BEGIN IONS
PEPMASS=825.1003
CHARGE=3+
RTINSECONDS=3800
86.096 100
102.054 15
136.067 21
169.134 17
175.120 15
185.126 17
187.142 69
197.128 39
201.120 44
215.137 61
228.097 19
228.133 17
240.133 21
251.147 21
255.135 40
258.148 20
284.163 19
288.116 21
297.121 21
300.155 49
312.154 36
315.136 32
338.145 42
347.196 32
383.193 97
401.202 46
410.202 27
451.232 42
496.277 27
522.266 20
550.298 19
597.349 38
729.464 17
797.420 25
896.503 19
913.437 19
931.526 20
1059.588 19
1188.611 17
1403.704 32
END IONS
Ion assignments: {"y3 +AEK": 347.196, "y5 +HL": 597.349, "y7 +AE": 797.420, "y8 +V": 896.503, "y9 +Y": 1059.588, "y10 +E": 1188.611, "y13 +GSA": 1403.704, "y2-H2O": 258.148, "int. AEHL": 451.232, "imm. L/I": 86.096, "imm. E": 102.054}
Top hit: (+42.01)-AAITLISGSTLGSAEYVAEHLAEK
P(correct): 90%
Formula: C109H177N27O38
Monoisotopic mass: 2472.2748 Da
Error: +1.7 ppm
Intensity explained: 28%
Cleavages seen: 7 of 23
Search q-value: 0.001

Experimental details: Protein digestion was performed with trypsin.